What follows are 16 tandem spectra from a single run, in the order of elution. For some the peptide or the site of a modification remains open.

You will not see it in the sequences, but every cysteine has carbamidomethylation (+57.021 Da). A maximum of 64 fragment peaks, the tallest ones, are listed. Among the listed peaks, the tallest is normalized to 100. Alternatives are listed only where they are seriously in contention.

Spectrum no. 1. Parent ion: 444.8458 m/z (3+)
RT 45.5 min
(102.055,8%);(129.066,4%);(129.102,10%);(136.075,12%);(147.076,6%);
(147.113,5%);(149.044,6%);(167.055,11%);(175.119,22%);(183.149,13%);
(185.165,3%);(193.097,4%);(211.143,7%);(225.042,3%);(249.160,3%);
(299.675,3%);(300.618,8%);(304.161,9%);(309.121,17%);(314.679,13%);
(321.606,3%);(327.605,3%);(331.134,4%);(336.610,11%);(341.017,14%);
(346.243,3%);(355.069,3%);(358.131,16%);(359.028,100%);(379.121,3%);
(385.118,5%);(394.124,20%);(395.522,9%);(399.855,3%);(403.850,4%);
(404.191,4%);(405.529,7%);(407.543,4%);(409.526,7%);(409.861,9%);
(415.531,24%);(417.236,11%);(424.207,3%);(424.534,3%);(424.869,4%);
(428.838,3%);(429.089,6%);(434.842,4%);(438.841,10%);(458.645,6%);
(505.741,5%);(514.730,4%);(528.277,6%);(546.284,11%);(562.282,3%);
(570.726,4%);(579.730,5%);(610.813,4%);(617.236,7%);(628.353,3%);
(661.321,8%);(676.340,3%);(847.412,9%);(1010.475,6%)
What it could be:
1. SSSGLSDDEIER plus a calcium ion in place of two protons (+37.947 Da), site not determined (low, 40%)
Neutral mass: 1331.516 Da
Labelled peaks:
y1 175.12
y4 546.28
p-H2O^3 438.84
y2 304.16
imm. E 102.06
y5 661.32
y4-H2O 528.28
a2 147.08
y10^2 579.73
y10-H2O^2 570.73

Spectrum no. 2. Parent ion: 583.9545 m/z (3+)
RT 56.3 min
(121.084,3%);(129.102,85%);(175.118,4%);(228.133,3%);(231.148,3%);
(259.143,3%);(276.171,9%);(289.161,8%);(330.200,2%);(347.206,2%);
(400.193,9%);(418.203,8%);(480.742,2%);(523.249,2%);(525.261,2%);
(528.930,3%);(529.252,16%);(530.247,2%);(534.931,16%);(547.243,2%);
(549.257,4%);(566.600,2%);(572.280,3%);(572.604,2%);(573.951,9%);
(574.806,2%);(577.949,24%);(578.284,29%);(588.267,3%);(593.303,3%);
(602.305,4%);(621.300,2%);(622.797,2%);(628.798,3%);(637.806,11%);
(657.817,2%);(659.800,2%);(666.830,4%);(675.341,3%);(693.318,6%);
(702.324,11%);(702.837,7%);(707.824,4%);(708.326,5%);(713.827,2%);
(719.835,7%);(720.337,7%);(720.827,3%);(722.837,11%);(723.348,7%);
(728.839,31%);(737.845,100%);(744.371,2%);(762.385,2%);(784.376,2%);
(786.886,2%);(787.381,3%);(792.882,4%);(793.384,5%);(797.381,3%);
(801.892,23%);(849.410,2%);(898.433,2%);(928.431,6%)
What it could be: none found
Neutral mass: 1748.842 Da

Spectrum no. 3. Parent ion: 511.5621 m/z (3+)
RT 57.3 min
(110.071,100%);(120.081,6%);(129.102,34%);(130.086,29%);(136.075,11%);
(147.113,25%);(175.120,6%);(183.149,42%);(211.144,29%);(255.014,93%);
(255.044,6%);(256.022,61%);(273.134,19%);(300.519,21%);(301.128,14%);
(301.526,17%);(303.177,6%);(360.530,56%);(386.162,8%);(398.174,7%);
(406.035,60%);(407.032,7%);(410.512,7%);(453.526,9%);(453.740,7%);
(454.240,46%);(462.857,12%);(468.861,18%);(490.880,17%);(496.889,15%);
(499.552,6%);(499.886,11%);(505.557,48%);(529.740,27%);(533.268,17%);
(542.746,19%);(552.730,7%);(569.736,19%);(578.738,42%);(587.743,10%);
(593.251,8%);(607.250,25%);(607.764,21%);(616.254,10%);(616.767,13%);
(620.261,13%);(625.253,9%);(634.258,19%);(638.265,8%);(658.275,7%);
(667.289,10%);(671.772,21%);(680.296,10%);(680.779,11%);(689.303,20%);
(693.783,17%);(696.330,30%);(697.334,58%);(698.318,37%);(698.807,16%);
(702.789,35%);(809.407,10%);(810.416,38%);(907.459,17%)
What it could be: no confident match
Neutral mass: 1531.664 Da

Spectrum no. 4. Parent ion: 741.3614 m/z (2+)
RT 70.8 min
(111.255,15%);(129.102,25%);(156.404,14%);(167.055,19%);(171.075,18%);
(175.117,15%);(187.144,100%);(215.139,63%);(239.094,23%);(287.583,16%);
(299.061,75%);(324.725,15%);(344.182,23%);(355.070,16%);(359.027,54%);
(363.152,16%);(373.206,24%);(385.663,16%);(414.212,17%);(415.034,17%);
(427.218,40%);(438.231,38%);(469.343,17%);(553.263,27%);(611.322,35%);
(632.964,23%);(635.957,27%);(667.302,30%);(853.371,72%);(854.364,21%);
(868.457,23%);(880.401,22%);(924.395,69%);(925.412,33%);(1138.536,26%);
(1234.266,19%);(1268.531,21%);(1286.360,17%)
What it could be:
1. TLETIAGENN(+0.98)GSFK (high, 98%)
Molecular formula: C63H100N16O25; Theoretical neutral mass: 1480.7046 Da; Neutral mass: 1480.708 Da
Labelled peaks:
a2 187.14
y8 853.37
y9 924.40
b2 215.14
b4-H2O 427.22
y4 438.23
y6 667.30
y5 553.26
y11 1138.54
y1-H2O 129.10
b3 344.18

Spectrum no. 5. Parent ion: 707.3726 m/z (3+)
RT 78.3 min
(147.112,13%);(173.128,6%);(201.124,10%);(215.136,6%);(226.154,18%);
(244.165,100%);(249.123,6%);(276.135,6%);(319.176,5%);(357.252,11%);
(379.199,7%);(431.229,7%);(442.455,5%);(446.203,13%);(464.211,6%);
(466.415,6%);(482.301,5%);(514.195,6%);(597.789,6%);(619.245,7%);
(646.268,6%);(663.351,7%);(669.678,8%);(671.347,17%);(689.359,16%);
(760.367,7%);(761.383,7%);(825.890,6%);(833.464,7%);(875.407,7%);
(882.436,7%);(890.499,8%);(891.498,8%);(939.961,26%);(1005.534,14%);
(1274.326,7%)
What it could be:
1. LKDIEKMQEN(+0.98)GTFEVLPK (fairly high, 95%)
Molecular formula: C94H154N22O31S; Theoretical neutral mass: 2119.0871 Da; Neutral mass: 2119.096 Da
Labelled peaks:
y2 244.17
y16^2 939.96
y2-H2O 226.15
y9 1005.53
y1 147.11
y3 357.25
y8 13C 891.50
y17^3 669.68
y8 890.50
b15^2 882.44
y13^2 761.38
y7 833.46
y14^2 825.89
internal TF 249.12

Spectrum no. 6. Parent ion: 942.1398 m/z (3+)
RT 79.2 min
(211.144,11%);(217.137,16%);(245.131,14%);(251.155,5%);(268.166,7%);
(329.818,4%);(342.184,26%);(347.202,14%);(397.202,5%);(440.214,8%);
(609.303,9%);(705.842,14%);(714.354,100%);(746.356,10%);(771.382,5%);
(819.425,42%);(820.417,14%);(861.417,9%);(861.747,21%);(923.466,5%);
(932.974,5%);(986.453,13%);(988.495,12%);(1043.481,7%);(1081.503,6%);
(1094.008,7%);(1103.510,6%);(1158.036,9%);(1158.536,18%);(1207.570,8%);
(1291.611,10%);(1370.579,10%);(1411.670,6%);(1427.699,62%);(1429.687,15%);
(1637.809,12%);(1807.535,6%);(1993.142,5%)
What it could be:
1. KLPAVETLGCASIICSDKTGTMTQNK picked at isotope +1 (low, 60%)
Neutral mass: 2823.398 Da (M+1 peak)
Labelled peaks:
y24^3 13C 861.75
y21^2 13C 1158.54
y18^2 986.45
y24^2 1291.61
y12 1370.58
y21^2 1158.04
y24^3 861.42
y22^2 1207.57

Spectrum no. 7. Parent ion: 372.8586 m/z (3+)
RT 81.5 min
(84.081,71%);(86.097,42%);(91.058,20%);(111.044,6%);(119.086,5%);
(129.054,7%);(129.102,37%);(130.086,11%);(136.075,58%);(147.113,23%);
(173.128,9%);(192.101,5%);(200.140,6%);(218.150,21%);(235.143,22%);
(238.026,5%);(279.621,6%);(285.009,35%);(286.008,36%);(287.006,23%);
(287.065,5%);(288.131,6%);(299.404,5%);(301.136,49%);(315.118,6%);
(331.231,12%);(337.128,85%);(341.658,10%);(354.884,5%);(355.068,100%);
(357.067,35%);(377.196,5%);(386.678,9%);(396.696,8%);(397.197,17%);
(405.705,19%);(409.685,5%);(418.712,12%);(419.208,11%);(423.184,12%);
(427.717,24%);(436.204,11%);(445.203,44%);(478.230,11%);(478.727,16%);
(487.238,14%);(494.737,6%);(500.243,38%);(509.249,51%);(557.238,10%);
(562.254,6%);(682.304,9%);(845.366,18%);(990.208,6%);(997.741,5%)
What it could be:
1. VYTVGDIIAK with a calcium ion in place of two protons (+37.947 Da); the site is not settled (fairly high, 90%)
Neutral mass: 1115.554 Da
Labelled peaks:
imm. K-NH3 84.08
imm. Y 136.08
y9^2 509.25
imm. L/I 86.10
y9-H2O^2 500.24
y1-H2O 129.10
y8^2 427.72
y1 147.11
a2 235.14
y2 218.15
y8-H2O^2 418.71
y3 331.23
y1-NH3 130.09
y8-NH3^2 419.21
y2-H2O 200.14
y7^2 377.20

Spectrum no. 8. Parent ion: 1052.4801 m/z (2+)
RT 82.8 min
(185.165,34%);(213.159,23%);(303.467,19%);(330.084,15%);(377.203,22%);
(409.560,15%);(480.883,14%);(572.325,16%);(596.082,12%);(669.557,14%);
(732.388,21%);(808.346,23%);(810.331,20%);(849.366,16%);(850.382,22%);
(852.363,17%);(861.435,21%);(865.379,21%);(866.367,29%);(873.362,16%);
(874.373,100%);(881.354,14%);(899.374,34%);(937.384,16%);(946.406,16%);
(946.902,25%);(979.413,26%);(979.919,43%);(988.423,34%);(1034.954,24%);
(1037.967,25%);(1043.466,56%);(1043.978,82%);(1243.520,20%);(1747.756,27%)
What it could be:
1. LVGSPPGYVGYDEGGQLTEK plus a calcium ion in place of two protons (+37.947 Da), site not determined (low, 40%)
Neutral mass: 2102.946 Da
Labelled peaks:
y16^2 874.37
p-NH3^2 1043.98
p-H2O^2 1043.47
a2 185.17
y16 1747.76
y18^2 13C 946.90
b2 213.16
y3 377.20
y8 861.44
y7 732.39
y16-H2O^2 865.38
b12 1243.52
y18-H2O^2 937.38
y18^2 946.41

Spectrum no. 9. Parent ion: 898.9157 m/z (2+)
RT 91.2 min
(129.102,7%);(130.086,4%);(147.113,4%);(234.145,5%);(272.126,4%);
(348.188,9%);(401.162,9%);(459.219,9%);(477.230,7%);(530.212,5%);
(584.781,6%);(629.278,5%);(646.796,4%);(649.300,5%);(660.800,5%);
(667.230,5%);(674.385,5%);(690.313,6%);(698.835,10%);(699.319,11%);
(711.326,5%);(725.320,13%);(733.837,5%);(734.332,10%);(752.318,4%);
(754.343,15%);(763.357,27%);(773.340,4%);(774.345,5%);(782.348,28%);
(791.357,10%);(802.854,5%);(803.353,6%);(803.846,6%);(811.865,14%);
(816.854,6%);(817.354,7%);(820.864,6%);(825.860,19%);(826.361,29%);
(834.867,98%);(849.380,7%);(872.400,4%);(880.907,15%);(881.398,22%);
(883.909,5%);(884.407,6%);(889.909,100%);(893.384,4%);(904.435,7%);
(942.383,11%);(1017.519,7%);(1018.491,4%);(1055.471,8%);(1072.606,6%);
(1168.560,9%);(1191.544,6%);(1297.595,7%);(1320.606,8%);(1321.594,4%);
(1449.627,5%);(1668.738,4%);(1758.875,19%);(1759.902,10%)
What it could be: no reliable match
Neutral mass: 1795.817 Da

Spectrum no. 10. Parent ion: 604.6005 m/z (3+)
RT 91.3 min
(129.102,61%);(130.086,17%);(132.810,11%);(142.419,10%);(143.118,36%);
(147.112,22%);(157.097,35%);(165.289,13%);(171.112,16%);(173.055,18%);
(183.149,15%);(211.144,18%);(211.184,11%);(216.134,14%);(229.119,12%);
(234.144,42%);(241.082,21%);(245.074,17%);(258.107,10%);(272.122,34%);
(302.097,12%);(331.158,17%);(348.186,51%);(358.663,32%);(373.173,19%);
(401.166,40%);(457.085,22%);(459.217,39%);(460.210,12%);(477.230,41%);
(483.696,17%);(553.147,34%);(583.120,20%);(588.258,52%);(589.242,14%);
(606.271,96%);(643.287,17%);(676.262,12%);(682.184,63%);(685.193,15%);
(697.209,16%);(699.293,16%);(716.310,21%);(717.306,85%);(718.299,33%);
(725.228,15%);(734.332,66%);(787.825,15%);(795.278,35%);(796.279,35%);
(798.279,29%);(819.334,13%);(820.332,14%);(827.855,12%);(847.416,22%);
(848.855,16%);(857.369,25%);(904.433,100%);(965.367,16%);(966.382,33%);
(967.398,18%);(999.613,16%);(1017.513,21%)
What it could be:
1. VGDEVEIIGLQEENSK and an iron(III) ion in place of three protons (+52.911 Da), position not fixed by the fragments (fairly high, 90%)
Neutral mass: 1810.780 Da
Labelled peaks:
y8 904.43
y5 606.27
y6-NH3 717.31
y6 734.33
b6 682.18
a2 129.10
y5-H2O 588.26
y3 348.19
y2 234.14
y4 477.23
b4 401.17
y4-H2O 459.22
internal IG-CO 143.12
b2 157.10
b7 13C 796.28
b7 795.28
b3 272.12
y6-H2O^2 358.66
y7 847.42
y1 147.11
y6-H2O 716.31
y9 1017.51
a4 373.17
internal GD 173.06
internal DE 245.07
y3-NH3 331.16
y1-NH3 130.09
internal IG 171.11
b9 965.37
y2-H2O 216.13
y5-NH3 589.24
y14-H2O^2 819.33
internal EV 229.12
y4-NH3 460.21
internal GDE 302.10
internal QE 258.11

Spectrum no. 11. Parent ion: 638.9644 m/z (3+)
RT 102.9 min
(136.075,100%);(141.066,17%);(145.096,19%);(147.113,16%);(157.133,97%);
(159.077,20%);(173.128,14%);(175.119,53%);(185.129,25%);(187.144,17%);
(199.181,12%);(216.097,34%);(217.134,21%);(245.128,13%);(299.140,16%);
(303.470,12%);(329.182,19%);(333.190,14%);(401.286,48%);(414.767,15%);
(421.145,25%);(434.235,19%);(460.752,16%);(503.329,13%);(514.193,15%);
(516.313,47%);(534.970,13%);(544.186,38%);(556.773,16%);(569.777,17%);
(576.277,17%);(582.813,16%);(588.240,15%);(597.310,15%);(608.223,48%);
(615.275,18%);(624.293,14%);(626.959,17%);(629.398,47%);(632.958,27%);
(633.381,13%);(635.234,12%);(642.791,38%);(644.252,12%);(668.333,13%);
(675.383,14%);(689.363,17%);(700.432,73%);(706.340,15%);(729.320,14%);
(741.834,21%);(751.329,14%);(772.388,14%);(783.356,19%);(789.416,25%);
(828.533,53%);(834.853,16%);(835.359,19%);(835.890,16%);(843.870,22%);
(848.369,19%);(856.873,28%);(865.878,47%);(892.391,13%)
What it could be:
1. ALTETDGDMDKAIDLLR + a calcium ion in place of two protons (+37.947 Da) (site open) (fairly high, 90%)
Neutral mass: 1913.871 Da
Labelled peaks:
a2 157.13
y6 700.43
y7 828.53
y1 175.12
b11^2 608.22
y3 401.29
y15^2 865.88
y5 629.40
y4 516.31
y11^2 642.79
y15-H2O^2 856.87
p-H2O^3 632.96
b2 185.13
y13-H2O^2 741.83
y9^2 556.77
y7^2 414.77
b12-NH3^2 635.23

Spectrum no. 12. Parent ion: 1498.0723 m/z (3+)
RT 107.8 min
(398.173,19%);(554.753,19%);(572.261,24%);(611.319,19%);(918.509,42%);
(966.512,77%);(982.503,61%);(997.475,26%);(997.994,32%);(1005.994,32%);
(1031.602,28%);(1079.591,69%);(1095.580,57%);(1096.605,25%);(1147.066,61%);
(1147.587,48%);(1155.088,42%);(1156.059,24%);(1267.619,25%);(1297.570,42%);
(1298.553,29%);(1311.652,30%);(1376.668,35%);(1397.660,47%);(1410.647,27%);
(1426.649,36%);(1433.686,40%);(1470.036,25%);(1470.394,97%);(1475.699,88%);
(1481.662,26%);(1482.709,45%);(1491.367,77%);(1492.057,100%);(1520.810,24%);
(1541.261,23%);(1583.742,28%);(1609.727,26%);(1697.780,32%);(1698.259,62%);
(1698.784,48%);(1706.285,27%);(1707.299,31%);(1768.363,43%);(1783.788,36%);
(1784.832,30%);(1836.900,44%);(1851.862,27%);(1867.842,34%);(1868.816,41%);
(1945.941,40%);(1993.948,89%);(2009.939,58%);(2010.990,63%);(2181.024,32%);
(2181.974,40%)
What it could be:
1. LADLMEEHQTELAQLETLDNGKPISETTNGDIPLAIEHM(+15.99)R picked at isotope +3 (low, 50%)
2. LADLMEEHQTELAQLETLDNGKPISETTN(+0.98)GDIPLAIEHM(+15.99)R picked at isotope +2 (very low, 10%)
Neutral mass: 4491.195 Da (M+3 peak)
Labelled peaks, assuming the first:
p-NH3^3 1491.37
y8 982.50
y18 2009.94
y9 1095.58
y13 1482.71
y8-CH4SO 918.51
y21^2 1155.09
b11 1297.57
b19 2181.02
b31^2 1697.78
y14 1583.74
b12 1410.65
b16 1851.86
b14 1609.73
b13 1481.66
y11 1267.62

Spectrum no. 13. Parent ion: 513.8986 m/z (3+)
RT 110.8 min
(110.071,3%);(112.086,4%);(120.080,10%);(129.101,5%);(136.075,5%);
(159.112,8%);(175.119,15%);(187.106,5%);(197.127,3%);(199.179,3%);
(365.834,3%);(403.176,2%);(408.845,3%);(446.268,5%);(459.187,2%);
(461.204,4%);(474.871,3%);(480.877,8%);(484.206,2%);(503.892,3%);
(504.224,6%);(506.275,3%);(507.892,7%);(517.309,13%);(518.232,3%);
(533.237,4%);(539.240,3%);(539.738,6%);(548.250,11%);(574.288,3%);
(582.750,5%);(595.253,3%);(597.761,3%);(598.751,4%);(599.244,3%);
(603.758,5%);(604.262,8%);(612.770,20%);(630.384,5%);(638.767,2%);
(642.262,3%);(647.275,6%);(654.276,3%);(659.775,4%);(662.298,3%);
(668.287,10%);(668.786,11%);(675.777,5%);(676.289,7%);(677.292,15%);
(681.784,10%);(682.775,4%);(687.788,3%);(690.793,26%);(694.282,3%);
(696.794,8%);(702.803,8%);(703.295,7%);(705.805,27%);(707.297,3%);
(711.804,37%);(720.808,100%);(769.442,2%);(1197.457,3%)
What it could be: no reliable match
Neutral mass: 1538.674 Da

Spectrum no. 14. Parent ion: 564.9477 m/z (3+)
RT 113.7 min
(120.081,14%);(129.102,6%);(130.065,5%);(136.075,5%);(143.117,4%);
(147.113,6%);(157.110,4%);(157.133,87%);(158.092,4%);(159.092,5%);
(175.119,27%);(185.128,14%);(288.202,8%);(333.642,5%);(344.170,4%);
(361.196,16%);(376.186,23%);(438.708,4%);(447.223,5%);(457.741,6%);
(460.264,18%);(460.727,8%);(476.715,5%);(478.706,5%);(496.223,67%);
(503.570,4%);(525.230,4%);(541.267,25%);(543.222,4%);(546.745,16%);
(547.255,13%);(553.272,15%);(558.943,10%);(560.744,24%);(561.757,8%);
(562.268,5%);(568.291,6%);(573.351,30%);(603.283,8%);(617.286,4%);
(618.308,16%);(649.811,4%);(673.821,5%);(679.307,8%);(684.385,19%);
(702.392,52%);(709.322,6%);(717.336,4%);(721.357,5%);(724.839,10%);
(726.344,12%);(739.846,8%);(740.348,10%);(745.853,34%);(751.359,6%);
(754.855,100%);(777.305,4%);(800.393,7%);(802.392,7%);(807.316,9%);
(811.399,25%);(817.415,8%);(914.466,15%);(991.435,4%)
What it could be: none found
Neutral mass: 1691.821 Da

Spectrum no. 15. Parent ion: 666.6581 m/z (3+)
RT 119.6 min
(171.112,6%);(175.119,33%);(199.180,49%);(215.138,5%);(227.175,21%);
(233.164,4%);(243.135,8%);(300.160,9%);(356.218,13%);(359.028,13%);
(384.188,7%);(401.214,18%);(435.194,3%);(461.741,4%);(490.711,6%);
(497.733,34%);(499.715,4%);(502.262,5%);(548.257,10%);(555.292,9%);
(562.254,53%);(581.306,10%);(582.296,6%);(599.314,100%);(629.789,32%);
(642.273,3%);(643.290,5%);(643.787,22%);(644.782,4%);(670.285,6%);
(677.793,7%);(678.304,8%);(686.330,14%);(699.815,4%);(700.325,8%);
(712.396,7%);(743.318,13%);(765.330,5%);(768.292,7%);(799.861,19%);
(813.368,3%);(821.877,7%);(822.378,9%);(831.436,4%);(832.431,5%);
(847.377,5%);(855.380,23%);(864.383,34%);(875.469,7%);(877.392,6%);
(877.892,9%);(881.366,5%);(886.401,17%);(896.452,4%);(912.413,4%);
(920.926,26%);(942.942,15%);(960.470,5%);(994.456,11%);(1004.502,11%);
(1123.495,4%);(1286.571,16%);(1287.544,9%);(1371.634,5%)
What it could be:
1. ILELMAAVDEYIPTPER and a calcium ion in place of two protons (+37.947 Da), position not fixed by the fragments (fairly high, 90%)
Neutral mass: 1996.952 Da
Labelled peaks:
y5 599.31
a2 199.18
y1 175.12
b2 227.18
y3 401.21
y15^2 886.40
b11 1286.57
y16^2 942.94
b3 356.22
y8 1004.50
b9 994.46
y5-H2O 581.31
y14^3 548.26
y5^2 300.16
y15-NH3^2 877.89
y14^2 13C 822.38
internal LE 243.14
y7 875.47
y6 712.40
y3-NH3 384.19
y14^2 821.88
y5-NH3 582.30
y15-H2O^2 877.39
internal AV 171.11
internal LE-CO 215.14
y4 502.26
y13^2 765.33
y12^2 699.82
b10 1123.50
y14-NH3^2 813.37

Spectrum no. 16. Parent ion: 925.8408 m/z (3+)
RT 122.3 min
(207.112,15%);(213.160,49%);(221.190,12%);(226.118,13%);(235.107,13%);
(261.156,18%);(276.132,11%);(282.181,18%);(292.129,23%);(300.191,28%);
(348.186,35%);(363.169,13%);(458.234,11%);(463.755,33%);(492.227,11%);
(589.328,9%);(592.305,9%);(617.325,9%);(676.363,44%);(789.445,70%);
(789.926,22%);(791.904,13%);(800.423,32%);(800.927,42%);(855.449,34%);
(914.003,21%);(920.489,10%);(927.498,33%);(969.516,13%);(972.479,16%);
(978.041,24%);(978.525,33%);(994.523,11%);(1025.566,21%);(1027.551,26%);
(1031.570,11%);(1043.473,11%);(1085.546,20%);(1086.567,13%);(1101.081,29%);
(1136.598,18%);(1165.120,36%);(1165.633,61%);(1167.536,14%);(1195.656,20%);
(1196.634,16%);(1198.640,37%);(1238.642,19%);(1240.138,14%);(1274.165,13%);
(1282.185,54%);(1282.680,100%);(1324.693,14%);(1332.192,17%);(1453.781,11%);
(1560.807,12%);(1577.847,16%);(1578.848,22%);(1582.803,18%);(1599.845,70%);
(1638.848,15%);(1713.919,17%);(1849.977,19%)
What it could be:
1. LVSFGAFVEILPGVEGLVHISQISNK with a sodium ion in place of a proton (+21.982 Da); the site is not settled (fairly high, 90%)
Neutral mass: 2774.501 Da
Labelled peaks:
y24^2 13C 1282.68
y7 789.45
y24^2 1282.19
b2 213.16
y6 676.36
b11 1198.64
y22^2 1165.12
y3 348.19
y8^2 463.76
y20^2 1101.08
b3 300.19
y19^2 1027.55
y18^2 978.04
internal SFG 292.13
y15 13C 1578.85
y9 1025.57
b10 1085.55
y11 1195.66
y23^2 1238.64
b18 1849.98
b3-H2O 282.18
y2 261.16
y21^2 1136.60
b9 972.48
y15 1577.85
internal SF-CO 207.11
y12 1324.69
y18-NH3^2 969.52
internal SF 235.11
y15-NH3 1560.81
internal FGA 276.13
y5 589.33

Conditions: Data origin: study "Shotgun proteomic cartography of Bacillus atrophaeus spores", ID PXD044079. Species sampled: Bacillus atrophaeus ATCC 9372. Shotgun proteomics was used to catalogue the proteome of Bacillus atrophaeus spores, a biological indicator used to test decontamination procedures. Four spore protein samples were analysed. Sample details: strain: ATCC 9372; material: spores; extract: SDS-PAGE single band, trypsin digest. The protein sample was treated with trypsin for digestion. Instrument: Q Exactive HF.